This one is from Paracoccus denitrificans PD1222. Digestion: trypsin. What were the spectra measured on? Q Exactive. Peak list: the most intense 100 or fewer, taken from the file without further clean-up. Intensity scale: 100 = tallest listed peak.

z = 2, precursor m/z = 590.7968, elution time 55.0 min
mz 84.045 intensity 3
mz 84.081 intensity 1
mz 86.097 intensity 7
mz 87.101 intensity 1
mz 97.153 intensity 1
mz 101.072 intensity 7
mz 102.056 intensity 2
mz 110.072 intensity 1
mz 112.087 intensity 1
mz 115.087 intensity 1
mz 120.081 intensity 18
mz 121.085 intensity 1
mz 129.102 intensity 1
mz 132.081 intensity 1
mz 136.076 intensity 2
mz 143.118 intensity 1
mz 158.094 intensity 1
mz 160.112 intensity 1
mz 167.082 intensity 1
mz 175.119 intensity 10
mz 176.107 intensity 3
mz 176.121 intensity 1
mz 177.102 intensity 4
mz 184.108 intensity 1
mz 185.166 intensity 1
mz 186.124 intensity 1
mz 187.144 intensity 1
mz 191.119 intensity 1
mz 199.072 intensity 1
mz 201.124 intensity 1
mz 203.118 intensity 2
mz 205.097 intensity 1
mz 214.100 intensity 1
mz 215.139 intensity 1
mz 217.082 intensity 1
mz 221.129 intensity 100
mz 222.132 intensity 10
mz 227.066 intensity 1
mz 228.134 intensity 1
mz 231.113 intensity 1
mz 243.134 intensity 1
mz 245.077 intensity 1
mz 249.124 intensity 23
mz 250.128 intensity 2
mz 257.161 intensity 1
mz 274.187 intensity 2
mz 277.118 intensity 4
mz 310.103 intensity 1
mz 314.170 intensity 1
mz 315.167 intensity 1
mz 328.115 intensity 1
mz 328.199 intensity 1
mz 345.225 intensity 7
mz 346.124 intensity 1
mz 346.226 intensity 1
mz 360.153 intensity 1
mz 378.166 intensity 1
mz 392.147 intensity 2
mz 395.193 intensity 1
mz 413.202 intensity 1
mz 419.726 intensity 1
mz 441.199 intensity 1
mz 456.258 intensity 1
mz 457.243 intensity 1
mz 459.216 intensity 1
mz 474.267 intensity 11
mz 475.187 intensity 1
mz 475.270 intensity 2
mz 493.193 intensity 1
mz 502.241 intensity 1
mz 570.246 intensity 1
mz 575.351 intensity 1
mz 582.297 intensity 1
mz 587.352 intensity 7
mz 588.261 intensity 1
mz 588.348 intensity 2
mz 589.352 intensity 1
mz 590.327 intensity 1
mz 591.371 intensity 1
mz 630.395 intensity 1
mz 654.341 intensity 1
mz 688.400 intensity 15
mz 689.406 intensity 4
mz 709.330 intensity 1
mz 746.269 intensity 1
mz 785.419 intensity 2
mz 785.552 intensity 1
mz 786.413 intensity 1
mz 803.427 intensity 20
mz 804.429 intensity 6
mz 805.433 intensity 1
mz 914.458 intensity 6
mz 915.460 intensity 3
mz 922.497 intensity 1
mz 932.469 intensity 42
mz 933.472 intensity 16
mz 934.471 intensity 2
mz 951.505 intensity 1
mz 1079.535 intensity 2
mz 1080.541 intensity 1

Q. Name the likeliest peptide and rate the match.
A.
1) TFEDTIEAVR, very strong, 99%

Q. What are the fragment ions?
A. 84.045 imm. E-H2O, 86.097 imm. L/I, 87.101 imm. L/I M+1, 102.056 imm. E, 112.087 imm. R-NH3, 120.081 imm. F, 121.085 imm. F M+1, 158.094 y1-NH3, 175.119 y1, 176.121 y1 M+1, 187.144 internal-TI-CO, 199.072 internal-DT-H2O, 215.139 internal-TI, 217.082 internal-DT, 221.129 a2, 222.132 a2 M+1, 227.066 internal-ED-H2O, 231.113 b2-H2O, 243.134 internal-IE, 245.077 internal-ED, 249.124 b2, 250.128 b2 M+1, 257.161 y2-NH3, 274.187 y2, 277.118 internal-FE, 314.170 internal-IEA, 328.115 internal-EDT-H2O, 328.199 y3-NH3, 345.225 y3, 346.124 internal-EDT, 346.226 y3 M+1, 360.153 b3-H2O, 378.166 b3, 392.147 internal-FED, 456.258 y4-H2O, 457.243 y4-NH3, 474.267 y4, 475.187 b4-H2O, 475.270 y4 M+1, 493.193 b4, 587.352 y5, 688.400 y6, 689.406 y6 M+1, 785.419 y7-H2O, 803.427 y7, 804.429 y7 M+1, 805.433 y7 M+2, 914.458 y8-H2O, 915.460 y8-H2O M+1, 932.469 y8, 933.472 y8 M+1, 934.471 y8 M+2, 1079.535 y9, 1080.541 y9 M+1

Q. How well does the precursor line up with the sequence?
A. Expected m/z 590.7959; deviation +1.6 ppm.

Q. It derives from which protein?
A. prephenate dehydratase (Pden_1809, A1B312), residues 38 to 47.

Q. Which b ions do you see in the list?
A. b2, b3 and b4.